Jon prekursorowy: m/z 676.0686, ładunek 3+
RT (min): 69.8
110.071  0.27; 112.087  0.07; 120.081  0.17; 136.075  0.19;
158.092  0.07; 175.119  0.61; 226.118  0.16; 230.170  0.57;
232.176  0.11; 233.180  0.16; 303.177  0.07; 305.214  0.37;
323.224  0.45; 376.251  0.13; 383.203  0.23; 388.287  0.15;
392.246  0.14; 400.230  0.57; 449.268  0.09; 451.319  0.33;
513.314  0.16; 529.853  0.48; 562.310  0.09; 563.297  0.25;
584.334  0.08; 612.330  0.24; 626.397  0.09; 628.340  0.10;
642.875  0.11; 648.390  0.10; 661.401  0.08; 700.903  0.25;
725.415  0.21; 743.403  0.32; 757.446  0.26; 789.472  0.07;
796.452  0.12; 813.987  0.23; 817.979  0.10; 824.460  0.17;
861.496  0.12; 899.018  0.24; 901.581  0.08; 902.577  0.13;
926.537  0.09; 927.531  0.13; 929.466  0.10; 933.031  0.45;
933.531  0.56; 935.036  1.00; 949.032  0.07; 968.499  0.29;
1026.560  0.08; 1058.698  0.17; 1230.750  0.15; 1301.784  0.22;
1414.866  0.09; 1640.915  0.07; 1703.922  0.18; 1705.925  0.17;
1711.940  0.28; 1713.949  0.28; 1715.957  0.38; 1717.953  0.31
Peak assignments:
* 175.119 = y1
* 303.177 = y2
* 400.230 = y3
* 513.314 = y4
* 626.397 = y5
* 1058.698 = y6
* 529.853 = y6++
* 1230.750 = y8
* 1301.784 = y9
* 1414.866 = y10
* 789.472 = y11++
* 817.979 = y12++
* 392.246 = b1
* 449.268 = b2
* 612.330 = b3
* 725.415 = b4
* 796.452 = b5
* 968.499 = b7
* 700.903 = b8++
* 757.446 = b9++
* 813.987 = b10++
* 926.537 = b12++
* 158.092 = y1-NH3
* 383.203 = y3-NH3
* 584.334 = a3
* 112.087 = R-NH3 immonium
* 136.075 = Y immonium
* 305.214 = intact tag
Possible identities:
1) [+304.2071]-SGYLAGDK[+304.2071]LLPQR | 99%
Mods: a TMTpro tag on the N-terminus and a TMTpro tag on K8
Monoisotopic mass: 2025.1868 Da
Error: -1.4 ppm
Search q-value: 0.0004
Source protein: Moesin (MSN, P26038)

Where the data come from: The sample is from Homo sapiens. Proteolysis: trypsin. These are HCD spectra acquired on Orbitrap Exploris 480.